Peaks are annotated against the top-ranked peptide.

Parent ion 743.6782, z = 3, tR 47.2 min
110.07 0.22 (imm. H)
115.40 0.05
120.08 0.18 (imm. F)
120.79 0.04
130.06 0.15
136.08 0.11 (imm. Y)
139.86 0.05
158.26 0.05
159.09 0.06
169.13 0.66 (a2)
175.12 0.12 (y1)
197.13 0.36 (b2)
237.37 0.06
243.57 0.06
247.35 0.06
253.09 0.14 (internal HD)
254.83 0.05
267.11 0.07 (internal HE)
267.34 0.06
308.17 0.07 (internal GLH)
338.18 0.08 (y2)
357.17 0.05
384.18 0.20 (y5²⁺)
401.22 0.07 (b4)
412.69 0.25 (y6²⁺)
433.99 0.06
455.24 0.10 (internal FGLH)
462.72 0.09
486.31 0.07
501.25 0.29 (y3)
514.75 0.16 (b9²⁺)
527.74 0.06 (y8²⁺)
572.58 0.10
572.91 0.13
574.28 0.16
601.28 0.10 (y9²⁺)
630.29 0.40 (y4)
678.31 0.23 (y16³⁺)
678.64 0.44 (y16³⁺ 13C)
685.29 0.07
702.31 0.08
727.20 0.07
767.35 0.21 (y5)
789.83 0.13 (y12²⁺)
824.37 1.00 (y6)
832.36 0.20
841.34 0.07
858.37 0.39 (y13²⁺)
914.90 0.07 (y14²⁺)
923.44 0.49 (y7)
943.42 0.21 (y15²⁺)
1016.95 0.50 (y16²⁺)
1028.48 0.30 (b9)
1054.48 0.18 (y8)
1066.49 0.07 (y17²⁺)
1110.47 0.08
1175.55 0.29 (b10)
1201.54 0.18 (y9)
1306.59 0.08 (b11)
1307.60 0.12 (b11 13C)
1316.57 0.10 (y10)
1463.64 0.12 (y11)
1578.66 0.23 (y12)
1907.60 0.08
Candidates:
1. PVFGLHDFDFMVGHEYYR	99%
Modifications: none
Formula: C106H141N25O27S
Theoretical neutral mass: 2228.0149 Da
Bonds covered: 17 of 17
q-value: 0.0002
Neutral mass: 2228.013 Da
Residues whose order the peaks leave open: none

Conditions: Sampled organism(s): Prevotella intermedia ATCC 25611 = DSM 20706. Cells lysed and fractionated; SDS-PAGE into 12 gel segments, in-gel trypsin digestion; Dionex UHPLC with Orbitrap Fusion Lumos, FAIMS, HCD/CID/ETD/EThcD. Sample conditions: strain: ATCC 25611. For digestion, trypsin was used. Spectrometer: Orbitrap Fusion Lumos.